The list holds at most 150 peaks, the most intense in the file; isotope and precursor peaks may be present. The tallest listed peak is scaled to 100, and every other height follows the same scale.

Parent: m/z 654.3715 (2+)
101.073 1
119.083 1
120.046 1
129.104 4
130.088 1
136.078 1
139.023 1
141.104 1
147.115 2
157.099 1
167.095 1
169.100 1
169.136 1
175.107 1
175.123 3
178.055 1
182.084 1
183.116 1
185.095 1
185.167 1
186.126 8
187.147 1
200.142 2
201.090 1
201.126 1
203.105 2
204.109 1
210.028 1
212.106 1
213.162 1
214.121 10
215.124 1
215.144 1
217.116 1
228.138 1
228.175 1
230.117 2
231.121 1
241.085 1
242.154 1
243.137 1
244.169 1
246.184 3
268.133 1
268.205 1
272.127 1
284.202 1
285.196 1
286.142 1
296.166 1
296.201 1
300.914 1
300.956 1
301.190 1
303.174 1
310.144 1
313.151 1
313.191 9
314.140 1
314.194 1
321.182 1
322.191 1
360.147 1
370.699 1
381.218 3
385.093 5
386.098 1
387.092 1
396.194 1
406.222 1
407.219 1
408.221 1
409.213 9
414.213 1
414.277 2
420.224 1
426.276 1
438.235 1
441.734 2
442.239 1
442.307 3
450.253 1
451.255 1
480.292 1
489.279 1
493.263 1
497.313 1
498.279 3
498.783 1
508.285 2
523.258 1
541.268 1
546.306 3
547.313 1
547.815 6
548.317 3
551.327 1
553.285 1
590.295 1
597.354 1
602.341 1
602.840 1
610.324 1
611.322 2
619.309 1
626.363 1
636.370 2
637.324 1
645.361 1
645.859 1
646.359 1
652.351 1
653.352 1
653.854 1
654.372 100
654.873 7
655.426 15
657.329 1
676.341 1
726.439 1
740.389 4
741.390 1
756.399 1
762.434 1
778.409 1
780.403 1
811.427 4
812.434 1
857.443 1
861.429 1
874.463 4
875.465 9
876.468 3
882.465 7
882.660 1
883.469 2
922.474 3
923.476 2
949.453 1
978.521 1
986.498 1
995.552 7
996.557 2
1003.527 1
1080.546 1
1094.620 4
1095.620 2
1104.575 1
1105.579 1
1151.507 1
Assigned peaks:
  175.123 y1 +R
  489.279 y4 +NSL
  546.306 y5 +G
  740.389 y6 +H(cam)
  370.699 y6(2+)
  811.427 y7 +A
  406.222 y7(2+)
  882.465 y8 +A
  441.734 y8(2+)
  995.552 y9 +I
  498.279 y9(2+)
  1094.620 y10 +V
  547.815 y10(2+)
  597.354 y11(2+) +V
  214.121 b2 +NV
  313.191 b3 +V
  426.276 b4 +I
  497.313 b5 +A
  762.434 b7 +AH(cam)
  978.521 y9-NH3
  296.166 b3-NH3
  480.292 b5-NH3
  551.327 b6-NH3
  186.126 a2
  285.196 a3
  645.361 parent-H2O(2+)
  645.859 parent-NH3(2+)
  654.372 parent(2+)
  183.116 SL-H2O internal
  185.167 VI-CO internal
  201.126 SL internal
  213.162 VI internal
  284.202 VIA internal
  450.253 IAAH(cam) internal
  215.124 b2+i
  314.194 b3+i
  442.239 y8(2+)+i
  498.783 y9(2+)+i
  547.313 y5+i
  548.317 y10(2+)+i
  646.359 parent-NH3(2+)+i
  654.873 parent(2+)+i
  741.390 y6+i
  812.434 y7+i
  883.469 y8+i
  996.557 y9+i
  1095.620 y10+i
Peptide: NVVIAAH(cam)GNSLR
Estimated probability: 75%
Measured neutral mass: 1306.728 Da

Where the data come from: Recorded for this sample: material: bacterial cells; medium: meat simulation medium; time: exponential growth phase. Digestion enzyme: trypsin. Note that the data were acquired on Q Exactive HF-X with HCD fragmentation.